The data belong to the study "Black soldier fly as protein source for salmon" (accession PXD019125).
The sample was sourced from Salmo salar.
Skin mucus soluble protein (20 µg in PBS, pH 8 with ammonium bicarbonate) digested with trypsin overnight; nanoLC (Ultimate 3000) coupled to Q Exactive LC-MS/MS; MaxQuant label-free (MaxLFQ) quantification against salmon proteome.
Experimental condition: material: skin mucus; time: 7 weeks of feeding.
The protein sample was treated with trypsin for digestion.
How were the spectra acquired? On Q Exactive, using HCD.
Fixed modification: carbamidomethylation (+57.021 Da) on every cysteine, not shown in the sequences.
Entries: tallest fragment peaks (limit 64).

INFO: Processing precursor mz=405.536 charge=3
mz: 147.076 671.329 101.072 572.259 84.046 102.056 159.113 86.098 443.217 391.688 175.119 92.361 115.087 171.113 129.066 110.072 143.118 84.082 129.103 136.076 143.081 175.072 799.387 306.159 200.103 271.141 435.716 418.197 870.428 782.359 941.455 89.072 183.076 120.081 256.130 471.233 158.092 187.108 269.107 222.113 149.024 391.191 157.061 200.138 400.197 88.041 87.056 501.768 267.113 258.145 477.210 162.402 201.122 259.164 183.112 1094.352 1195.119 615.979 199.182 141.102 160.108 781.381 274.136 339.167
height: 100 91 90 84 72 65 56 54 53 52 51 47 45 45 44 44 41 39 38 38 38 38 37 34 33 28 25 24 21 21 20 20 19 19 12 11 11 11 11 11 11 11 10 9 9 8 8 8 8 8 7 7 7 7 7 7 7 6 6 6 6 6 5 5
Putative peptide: SSVAAQVEHMR
Estimated confidence: very high
Mods: none
Calculated monoisotopic mass: 1213.5874 Da
Explained intensity: 73%
Organism: Salmo salar
Neutral mass: 1213.586 Da
Residues the ladder does not order: none
Interpreted peaks: 84.046 -> imm(E-H2O), 101.072 -> imm(Q), 102.056 -> imm(E), 110.072 -> imm(H), 115.087 -> AA-CO internal, 143.081 -> AA internal, 143.118 -> VA-CO internal, 147.076 -> a2, 157.061 -> b2-H2O, 158.092 -> y1-NH3, 159.113 -> SV-CO internal, 171.113 -> VA internal, 175.072 -> b2, 175.119 -> y1, 187.108 -> SV internal, 200.103 -> AQ internal, 222.113 -> y3++, 256.130 -> b3-H2O, 258.145 -> SVA internal, 269.107 -> HM internal, 271.141 -> AAQ internal, 274.136 -> b3, 306.159 -> y2, 391.191 -> y6-H2O++, 391.688 -> y6-NH3++, 400.197 -> y6++, 435.716 -> y7++, 443.217 -> y3, 471.233 -> y8++, 572.259 -> y4, 671.329 -> y5, 781.381 -> y6-H2O, 782.359 -> y6-NH3, 799.387 -> y6, 870.428 -> y7, 941.455 -> y8